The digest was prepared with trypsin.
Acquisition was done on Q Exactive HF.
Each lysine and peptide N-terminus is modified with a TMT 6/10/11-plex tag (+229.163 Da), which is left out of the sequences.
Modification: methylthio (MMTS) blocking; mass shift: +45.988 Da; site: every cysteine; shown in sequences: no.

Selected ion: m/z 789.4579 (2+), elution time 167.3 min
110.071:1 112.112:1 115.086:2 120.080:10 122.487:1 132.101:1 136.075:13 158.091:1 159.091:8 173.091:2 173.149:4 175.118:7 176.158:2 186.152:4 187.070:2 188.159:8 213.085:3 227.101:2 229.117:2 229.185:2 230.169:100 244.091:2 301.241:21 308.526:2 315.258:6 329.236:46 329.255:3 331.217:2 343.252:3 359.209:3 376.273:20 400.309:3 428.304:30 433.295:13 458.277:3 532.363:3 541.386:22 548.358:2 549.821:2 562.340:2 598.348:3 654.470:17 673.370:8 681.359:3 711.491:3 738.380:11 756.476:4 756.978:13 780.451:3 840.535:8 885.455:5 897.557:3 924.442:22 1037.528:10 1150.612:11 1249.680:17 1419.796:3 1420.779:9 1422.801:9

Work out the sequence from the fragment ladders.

The 2+ precursor at m/z 789.4579 corresponds to a neutral mass of 1576.901 Da.

y ladder, read from the C-terminal end, beginning with water plus a proton (19.018):
y1 376.273: +357.255 = K(+229.16)
y2 433.295: +57.022 = G
y3 532.363: +99.068 = V
y4 681.359: +148.996 = C(+45.99)
y5 738.380: +57.021 = G
y? 924.442: +186.062 = possibly W, or A + D, or E + G (order not shown)
y? 1037.528: +113.086 = L/I
y? 1150.612: +113.084 = L/I
y? 1249.680: +99.068 = V
Whole peptide (MH+) minus the last y ion: 328.23 = V with the terminal +229.16

For the b series, read from the N-terminus and start from a proton (1.007):
b1 329.236: +328.229 = V with the terminal +229.16
b2 428.304: +99.068 = V
b3 541.386: +113.082 = L/I
b4 654.470: +113.084 = L/I
b5 711.491: +57.021 = G
b6 840.535: +129.044 = E
b7 897.557: +57.022 = G

Peptide matched to the spectrum: VVLLGEGCVGK, computed mass 1576.909 Da. The masses do not tell L from I, so that choice is not read from the ladders.

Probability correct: 99%
Ion assignments: 376.273 (y1), 433.295 (y2), 532.363 (y3), 681.359 (y4), 738.380 (y5), 924.442 (y7), 1037.528 (y8), 1150.612 (y9), 1249.680 (y10), 329.236 (b1), 428.304 (b2), 541.386 (b3), 654.470 (b4), 711.491 (b5), 840.535 (b6), 897.557 (b7), 301.241 (a1), 400.309 (a2), 780.451 (precursor-H2O 2+), 187.070 (internal GE), 244.091 (internal GEG), 230.169 (intact tag)